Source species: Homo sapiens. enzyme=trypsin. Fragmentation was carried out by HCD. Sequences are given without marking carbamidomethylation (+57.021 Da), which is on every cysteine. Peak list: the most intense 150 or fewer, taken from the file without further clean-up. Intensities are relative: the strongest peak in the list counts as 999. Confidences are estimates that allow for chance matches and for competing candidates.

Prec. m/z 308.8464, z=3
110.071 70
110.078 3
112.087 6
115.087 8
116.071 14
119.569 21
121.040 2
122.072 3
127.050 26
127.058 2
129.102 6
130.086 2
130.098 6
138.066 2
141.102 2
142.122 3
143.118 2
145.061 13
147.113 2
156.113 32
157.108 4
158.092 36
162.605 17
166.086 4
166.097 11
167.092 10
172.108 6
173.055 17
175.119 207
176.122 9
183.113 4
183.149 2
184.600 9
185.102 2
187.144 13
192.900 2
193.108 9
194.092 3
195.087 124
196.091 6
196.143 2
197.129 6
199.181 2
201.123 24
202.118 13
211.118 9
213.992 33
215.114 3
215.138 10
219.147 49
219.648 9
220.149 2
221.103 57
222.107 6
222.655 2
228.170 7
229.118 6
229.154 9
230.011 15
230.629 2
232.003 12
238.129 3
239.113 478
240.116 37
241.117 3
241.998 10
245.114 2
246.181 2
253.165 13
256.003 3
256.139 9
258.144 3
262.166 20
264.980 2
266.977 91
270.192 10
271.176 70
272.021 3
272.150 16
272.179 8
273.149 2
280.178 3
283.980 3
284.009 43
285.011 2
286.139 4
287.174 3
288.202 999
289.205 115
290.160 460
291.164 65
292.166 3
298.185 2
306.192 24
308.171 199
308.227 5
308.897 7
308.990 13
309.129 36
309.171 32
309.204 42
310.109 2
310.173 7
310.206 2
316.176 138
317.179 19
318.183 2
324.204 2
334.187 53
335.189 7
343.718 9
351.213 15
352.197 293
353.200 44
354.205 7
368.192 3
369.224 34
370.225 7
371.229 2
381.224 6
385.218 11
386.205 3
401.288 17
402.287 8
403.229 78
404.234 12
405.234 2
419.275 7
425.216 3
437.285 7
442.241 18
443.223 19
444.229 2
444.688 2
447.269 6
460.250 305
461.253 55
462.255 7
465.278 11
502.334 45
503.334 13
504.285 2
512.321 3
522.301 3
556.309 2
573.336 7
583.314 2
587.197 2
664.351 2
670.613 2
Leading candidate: HTLIGDIR (prob. 99%)
Precursor error: -1.6 ppm
Intensity explained: 62%
From protein: Ethanolamine-phosphate phospho-lyase (ETNPPL, Q8TBG4)
Species: Homo sapiens
Annotated peaks:
| m/z | ion |
|---|---|
| 110.071 | imm H |
| 112.087 | imm R-NH3 |
| 145.061 | int(GD-CO) |
| 157.108 | y1-H2O |
| 158.092 | y1-NH3 |
| 173.055 | int(GD) |
| 175.119 | y1 |
| 176.122 | y1 isotope |
| 187.144 | int(TL-CO) |
| 197.129 | int(TL-H2O) |
| 201.123 | int(DI-CO) |
| 202.118 | y3++ |
| 211.118 | a2 |
| 215.138 | int(TL) |
| 221.103 | b2-H2O |
| 222.107 | b2-H2O isotope |
| 229.118 | int(DI) |
| 230.629 | y4++ |
| 239.113 | b2 |
| 240.116 | b2 isotope |
| 241.117 | b2 2nd isotope |
| 270.192 | y2-H2O |
| 271.176 | y2-NH3 |
| 272.179 | y2-NH3 isotope |
| 286.139 | int(IGD) |
| 287.174 | y5++ |
| 288.202 | y2 |
| 289.205 | y2 isotope |
| 324.204 | a3 |
| 334.187 | b3-H2O |
| 335.189 | b3-H2O isotope |
| 352.197 | b3 |
| 353.200 | b3 isotope |
| 354.205 | b3 2nd isotope |
| 385.218 | y3-H2O |
| 386.205 | y3-NH3 |
| 403.229 | y3 |
| 404.234 | y3 isotope |
| 405.234 | y3 2nd isotope |
| 437.285 | a4 |
| 442.241 | y4-H2O |
| 443.223 | y4-NH3 |
| 444.229 | y4-NH3 isotope |
| 447.269 | b4-H2O |
| 460.250 | y4 |
| 461.253 | y4 isotope |
| 462.255 | y4 2nd isotope |
| 465.278 | b4 |
| 522.301 | b5 |
| 556.309 | y5-NH3 |
| 573.336 | y5 |